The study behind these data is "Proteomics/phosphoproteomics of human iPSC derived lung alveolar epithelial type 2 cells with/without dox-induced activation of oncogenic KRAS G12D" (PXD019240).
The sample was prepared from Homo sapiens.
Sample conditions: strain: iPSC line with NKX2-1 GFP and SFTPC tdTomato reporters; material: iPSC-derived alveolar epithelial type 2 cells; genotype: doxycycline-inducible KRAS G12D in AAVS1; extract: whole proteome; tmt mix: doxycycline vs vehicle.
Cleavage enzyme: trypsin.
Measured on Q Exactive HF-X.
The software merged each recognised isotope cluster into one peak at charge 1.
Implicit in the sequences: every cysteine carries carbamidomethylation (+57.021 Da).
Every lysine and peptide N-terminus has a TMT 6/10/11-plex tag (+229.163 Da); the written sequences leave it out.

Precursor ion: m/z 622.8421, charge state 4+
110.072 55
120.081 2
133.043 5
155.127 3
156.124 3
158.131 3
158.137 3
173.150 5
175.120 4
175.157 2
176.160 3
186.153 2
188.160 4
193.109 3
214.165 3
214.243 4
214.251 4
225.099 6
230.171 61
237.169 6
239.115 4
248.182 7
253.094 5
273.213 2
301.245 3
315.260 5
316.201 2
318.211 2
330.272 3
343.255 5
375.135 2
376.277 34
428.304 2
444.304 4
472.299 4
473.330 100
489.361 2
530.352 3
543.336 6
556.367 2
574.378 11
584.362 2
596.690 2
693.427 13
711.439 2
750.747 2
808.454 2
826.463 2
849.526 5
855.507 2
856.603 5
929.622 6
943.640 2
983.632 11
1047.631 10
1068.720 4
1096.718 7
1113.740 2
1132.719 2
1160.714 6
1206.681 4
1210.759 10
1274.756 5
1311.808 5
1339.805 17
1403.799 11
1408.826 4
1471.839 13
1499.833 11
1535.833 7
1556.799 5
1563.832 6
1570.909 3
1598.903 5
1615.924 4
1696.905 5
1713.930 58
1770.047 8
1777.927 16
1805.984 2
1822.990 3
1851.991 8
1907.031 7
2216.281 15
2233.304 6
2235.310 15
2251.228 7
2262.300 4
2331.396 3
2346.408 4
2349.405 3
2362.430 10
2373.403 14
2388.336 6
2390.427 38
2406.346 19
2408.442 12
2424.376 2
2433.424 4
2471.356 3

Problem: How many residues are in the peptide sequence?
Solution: Peptide length = 15 residues.

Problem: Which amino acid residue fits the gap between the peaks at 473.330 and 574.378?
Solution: A residue mass of 101.048, that of threonine (T), matches the observed gap of 101.048.

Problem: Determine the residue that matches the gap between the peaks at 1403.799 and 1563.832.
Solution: For a gap of 160.033, the match is cysteine (C) with carbamidomethylation, with residue mass 160.031.

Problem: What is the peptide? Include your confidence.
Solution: LEAM[+15.9949]KLNECVDHTPK (prob. 0.99)

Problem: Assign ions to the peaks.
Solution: 473.330 y2+, 230.171 intact tag, 1713.930 b11-CH4SO+, 110.072 Imm-H, 376.277 y1+, 1339.805 b8-CH4SO+, 1777.927 b11+, 693.427 y4-H2O+, 574.378 y3+, 1499.833 b9-CH4SO+, 983.632 b5-CH4SO+, 1403.799 b8+, 1210.759 b7-CH4SO+, 1047.631 b5+, 1535.833 a9+, 1096.718 b6-CH4SO+, 543.336 b3+, 1160.714 b6+, 1563.832 b9+, 237.169 y2++, 1598.903 b10-CH4SO+, 343.255 b1+, 315.260 a1+, 1274.756 b7+, 133.043 Imm-C(cam), 472.299 b2+, 444.304 a2+, 711.439 y4+, 556.367 y3-H2O+, 826.463 y5+, 375.135 internal CVD, 808.454 y5-H2O+, 1132.719 a6+